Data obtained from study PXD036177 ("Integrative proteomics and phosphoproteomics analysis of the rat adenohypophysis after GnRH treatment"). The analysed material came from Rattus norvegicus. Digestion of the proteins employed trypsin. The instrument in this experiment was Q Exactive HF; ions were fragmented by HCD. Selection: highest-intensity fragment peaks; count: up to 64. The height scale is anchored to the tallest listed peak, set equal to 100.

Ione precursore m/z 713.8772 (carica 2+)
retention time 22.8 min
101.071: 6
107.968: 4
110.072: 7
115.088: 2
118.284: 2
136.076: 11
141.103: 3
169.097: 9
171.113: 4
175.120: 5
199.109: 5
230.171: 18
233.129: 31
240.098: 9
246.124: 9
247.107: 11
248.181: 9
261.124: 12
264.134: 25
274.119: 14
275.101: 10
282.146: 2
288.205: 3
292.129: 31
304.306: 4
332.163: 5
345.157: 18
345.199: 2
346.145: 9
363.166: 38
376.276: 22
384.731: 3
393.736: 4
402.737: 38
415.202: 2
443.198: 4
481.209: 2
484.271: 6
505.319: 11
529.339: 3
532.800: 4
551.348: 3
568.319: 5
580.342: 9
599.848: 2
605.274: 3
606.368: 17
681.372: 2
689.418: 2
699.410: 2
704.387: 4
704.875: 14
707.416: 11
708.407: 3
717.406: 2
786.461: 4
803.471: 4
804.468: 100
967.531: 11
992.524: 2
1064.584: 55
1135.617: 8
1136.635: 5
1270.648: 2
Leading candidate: QYAPYPTTEK(tmt)
Confidence in the match: confident, 99%
Elemental formula: C63[13C]4H100N13[15N]O20
Bonds covered: 8 of 9
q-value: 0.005
Source protein: Secretogranin-1 (Chgb, O35314)
Location: 500-509
Species: Rattus norvegicus
Precursor neutral mass: 1425.740 Da
Peak labels: 804.468: y5, 1064.584: y7, 363.166: b3, 402.737: y5++, 233.129: internal PY-CO, 292.129: b2, 264.134: a2, 376.276: y1, 230.171: cleaved tag, 345.157: b3-H2O, 606.368: y3, 274.119: b2-H2O, 704.875: precursor-H2O++, 261.124: internal PY, 505.319: y2, 967.531: y6, 707.416: y4, 136.076: Imm-Y, 275.101: b2-NH3, 169.097: internal AP, 1135.617: y8, 484.271: y6++, 101.071: a1, 568.319: y8++, 199.109: internal PT, 332.163: internal YAP, 393.736: y5-H2O++, 443.198: b4-NH3, 171.113: internal PT-CO, 786.461: y5-H2O, 532.800: y7++, 141.103: internal AP-CO, 605.274: b5-H2O